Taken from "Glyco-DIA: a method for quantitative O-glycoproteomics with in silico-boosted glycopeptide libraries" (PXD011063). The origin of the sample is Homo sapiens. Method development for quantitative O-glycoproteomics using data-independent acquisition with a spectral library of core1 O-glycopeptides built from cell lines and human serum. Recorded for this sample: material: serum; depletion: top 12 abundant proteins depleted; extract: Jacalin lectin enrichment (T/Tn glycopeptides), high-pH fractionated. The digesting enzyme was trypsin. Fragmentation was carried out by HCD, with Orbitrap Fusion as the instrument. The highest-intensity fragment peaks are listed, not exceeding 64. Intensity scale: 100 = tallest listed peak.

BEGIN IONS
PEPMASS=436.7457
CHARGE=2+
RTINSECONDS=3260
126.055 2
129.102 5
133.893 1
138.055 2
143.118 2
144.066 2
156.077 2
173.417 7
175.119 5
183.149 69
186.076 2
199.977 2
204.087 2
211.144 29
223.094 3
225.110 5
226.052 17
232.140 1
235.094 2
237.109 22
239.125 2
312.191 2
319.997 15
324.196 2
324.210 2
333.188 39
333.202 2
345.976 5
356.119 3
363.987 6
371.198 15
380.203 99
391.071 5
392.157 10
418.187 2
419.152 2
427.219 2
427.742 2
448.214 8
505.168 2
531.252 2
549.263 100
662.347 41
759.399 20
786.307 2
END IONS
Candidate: IPITDTGR 99%
Elemental formula: C37H65N11O13
Calculated mass: 871.4763 Da
Intensity explained: 76%
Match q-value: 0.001
Source protein: Inosine-5'-monophosphate dehydrogenase 2 (IMPDH2, P12268)
Location: 142-149
Termini: one end was not made by the enzyme
Residues whose order the peaks leave open: none
Assigned peaks:
- 175.119: y(1)
- 183.149: a(2)
- 211.144: b(2)
- 232.140: y(2)
- 312.191: int PIT
- 333.188: y(3)
- 371.198: y(7)-H2O 2+
- 380.203: y(7) 2+
- 427.219: int PITD
- 427.742: parent-H2O 2+
- 448.214: y(4)
- 531.252: y(5)-H2O
- 549.263: y(5)
- 662.347: y(6)
- 759.399: y(7)